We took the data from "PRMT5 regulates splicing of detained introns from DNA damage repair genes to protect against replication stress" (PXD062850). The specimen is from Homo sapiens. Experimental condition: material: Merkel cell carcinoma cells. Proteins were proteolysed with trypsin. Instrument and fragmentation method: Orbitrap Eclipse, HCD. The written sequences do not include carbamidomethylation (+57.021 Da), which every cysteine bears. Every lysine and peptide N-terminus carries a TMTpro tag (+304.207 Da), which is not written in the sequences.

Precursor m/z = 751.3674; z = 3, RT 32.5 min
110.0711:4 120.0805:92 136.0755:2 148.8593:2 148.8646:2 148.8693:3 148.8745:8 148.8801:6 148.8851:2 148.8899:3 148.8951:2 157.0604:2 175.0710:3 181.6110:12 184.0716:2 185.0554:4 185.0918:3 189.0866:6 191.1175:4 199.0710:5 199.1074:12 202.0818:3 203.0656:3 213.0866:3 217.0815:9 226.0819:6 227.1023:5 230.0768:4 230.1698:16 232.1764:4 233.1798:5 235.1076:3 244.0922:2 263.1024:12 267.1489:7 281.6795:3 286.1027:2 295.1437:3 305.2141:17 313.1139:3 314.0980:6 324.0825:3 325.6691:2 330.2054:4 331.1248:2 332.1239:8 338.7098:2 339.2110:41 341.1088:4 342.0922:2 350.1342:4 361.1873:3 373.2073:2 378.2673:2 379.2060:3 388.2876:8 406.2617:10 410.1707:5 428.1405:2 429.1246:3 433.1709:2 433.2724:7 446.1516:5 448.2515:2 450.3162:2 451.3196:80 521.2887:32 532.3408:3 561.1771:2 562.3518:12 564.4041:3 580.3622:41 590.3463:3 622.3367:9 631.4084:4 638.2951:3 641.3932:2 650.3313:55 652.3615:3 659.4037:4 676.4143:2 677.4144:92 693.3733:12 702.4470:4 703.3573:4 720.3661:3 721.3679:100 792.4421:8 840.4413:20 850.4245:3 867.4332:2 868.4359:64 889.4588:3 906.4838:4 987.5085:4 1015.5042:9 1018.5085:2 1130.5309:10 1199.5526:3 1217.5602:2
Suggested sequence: TDEAFFDSENDPEK
Confidence: 99%
PTMs: only the fixed ones | Explained intensity: 83% | Cleavages seen: 13 of 13 | Taxon: Homo sapiens | Measured neutral mass: 2251.080 Da | Residues whose order the peaks leave open: none
Peak annotations:
imm F 120.0805
internal DS-28 175.0710
internal DS-18 185.0554
internal DP-28 185.0918
internal SE-28 189.0866
internal SE-18 199.0710
internal PE-28 199.1074
internal ND-28 202.0818
internal DS 203.0656
internal DP 213.0866
internal SE 217.0815
internal EN-18 226.0819
internal PE 227.1023
internal ND 230.0768
internal FD-28 235.1076
internal EN 244.0922
internal FD 263.1024
internal FF-28 267.1489
y2-18^2+ 281.6795
internal FF 295.1437
intact tag 305.2141
internal SEN-18 313.1139
y3-18^2+ 330.2054
internal SEN 331.1248
internal FDS-18 332.1239
y3^2+ 339.2110
internal FDS 350.1342
a1 378.2673
b1 406.2617
internal FFD 410.1707
internal DSEN 446.1516
y1 451.3196
b2 521.2887
y2-18 562.3518
y2 580.3622
a3 622.3367
b3 650.3313
y3-18 659.4037
y3 677.4144
a4 693.3733
b4-18 703.3573
b4 721.3679
y4 792.4421
a5 840.4413
b5-18 850.4245
b5 868.4359
y5-17 889.4588
y5 906.4838
a6 987.5085
b6 1015.5042
y6-17 1018.5085
b7 1130.5309
b8-18 1199.5526
b8 1217.5602